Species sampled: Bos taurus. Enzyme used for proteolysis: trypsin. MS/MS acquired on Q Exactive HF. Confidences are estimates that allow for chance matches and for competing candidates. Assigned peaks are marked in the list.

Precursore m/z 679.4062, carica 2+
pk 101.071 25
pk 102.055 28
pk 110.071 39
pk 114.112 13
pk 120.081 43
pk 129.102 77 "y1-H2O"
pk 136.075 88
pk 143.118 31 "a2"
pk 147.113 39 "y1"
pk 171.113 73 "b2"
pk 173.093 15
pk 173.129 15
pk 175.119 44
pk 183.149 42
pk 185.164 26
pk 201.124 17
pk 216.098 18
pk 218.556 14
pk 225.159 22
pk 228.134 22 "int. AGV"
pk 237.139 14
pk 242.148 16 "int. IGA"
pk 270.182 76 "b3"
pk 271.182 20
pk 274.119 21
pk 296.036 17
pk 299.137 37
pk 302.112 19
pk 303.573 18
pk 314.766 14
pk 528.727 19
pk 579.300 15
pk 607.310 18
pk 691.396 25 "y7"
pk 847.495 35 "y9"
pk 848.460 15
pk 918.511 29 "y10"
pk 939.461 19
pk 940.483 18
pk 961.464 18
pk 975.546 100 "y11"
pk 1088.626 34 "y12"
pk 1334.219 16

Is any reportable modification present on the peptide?
None to report.

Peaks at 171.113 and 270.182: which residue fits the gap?
Peak-to-peak difference 99.069; matches valine (V), residue mass 99.068.

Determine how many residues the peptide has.
A total of 15 residues.

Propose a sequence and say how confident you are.
VAVIGAGVSGLSSIK - 99%